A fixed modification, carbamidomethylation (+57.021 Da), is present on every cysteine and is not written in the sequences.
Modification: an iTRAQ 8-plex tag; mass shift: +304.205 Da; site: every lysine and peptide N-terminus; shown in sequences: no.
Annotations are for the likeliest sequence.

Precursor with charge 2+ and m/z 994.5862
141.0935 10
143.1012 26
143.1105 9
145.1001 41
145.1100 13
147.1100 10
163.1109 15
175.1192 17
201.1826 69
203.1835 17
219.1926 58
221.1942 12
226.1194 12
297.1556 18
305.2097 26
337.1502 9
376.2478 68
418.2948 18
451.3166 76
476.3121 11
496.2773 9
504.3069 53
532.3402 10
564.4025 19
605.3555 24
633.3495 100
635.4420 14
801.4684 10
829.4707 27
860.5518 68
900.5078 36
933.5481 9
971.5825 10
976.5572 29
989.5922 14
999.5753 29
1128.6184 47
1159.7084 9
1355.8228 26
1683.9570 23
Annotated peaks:
451.3166  y1+
564.4025  y2+
635.4420  y3+
860.5518  y5+
989.5922  y6+
1159.7084  y8+
1355.8228  y10+
376.2478  b1+
504.3069  b2+
633.3495  b3+
829.4707  b5+
900.5078  b6+
999.5753  b7+
1128.6184  b8+
971.5825  y6-H2O+
476.3121  a2+
605.3555  a3+
226.1194  internal PQ
297.1556  internal PQA
496.2773  internal PVAVE
305.2097  intact tag
Assignment: AQEPVAVEPQAIK
ID confidence: 99%
Alternatives: none
Mods: only the fixed ones; Intensity explained: 63%; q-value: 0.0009

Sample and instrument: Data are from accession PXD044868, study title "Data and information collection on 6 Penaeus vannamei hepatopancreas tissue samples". organism=Penaeus vannamei. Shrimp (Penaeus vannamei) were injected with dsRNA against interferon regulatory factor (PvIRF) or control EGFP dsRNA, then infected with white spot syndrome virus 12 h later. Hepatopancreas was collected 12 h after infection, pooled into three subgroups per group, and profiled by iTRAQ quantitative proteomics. Experimental condition: material: hepatopancreas; treatment: white spot syndrome virus infection; time: 12 h post infection. Digestion: trypsin. Instrument | Q Exactive HF.